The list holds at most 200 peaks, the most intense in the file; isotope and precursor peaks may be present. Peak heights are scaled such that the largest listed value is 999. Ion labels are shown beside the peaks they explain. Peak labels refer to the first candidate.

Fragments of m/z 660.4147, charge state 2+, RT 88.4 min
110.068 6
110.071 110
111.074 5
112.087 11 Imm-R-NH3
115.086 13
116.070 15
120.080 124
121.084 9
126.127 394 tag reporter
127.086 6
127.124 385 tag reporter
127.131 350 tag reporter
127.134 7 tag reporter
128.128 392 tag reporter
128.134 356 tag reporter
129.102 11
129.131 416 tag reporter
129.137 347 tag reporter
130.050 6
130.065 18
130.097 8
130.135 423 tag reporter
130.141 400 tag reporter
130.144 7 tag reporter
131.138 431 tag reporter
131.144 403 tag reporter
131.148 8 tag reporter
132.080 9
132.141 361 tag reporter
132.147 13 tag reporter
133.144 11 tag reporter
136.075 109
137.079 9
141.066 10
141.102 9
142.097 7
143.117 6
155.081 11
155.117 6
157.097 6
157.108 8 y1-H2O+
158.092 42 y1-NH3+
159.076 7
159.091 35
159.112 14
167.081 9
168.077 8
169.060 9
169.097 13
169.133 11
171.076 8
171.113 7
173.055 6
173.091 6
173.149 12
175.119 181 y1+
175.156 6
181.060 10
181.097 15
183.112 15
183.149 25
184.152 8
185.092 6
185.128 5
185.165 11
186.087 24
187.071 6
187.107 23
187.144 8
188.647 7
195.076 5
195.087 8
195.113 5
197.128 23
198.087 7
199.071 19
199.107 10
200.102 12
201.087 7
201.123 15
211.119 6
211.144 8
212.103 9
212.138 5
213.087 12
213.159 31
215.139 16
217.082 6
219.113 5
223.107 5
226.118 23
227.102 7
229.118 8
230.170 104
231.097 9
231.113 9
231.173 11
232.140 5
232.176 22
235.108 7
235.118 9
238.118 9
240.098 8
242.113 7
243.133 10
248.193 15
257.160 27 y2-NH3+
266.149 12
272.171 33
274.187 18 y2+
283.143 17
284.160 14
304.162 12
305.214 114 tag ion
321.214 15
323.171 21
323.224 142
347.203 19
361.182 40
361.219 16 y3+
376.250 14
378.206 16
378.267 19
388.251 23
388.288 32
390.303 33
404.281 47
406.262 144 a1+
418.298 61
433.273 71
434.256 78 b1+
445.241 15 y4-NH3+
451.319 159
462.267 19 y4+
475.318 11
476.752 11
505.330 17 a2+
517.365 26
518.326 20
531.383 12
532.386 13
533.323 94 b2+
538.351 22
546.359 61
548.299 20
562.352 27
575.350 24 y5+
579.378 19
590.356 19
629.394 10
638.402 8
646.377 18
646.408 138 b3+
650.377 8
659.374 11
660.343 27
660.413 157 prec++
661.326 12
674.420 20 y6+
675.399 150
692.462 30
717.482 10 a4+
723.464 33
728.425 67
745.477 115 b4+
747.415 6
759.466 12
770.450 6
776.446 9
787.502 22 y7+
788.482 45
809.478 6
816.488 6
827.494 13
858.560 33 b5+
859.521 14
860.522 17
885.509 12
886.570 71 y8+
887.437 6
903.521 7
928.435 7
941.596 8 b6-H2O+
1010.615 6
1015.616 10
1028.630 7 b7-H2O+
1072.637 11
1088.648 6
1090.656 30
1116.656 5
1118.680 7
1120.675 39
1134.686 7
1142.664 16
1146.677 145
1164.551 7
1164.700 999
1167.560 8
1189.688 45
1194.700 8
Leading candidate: [TMTpro]-EVLVLTSVR (prob. 0.99)
PTMs: a TMTpro tag on the N-terminus
Calculated monoisotopic mass: 1318.8145 Da
Precursor error: +0.3 ppm
Intensity explained: 59%
Bonds covered: 8 of 8
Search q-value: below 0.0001
Protein match: Phosducin-like protein (Pdcl, Q9DBX2)
Precursor neutral mass: 1318.815 Da
Residues the ladder does not order: none

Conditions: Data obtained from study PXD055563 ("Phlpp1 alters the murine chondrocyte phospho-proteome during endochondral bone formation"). In terms of species, the sample is from Mus musculus. Conditions of this sample: material: chondrocytes; extract: total protein (unenriched); fraction: 09. Protein cleavage by trypsin. Instrument of acquisition: Orbitrap Fusion Lumos.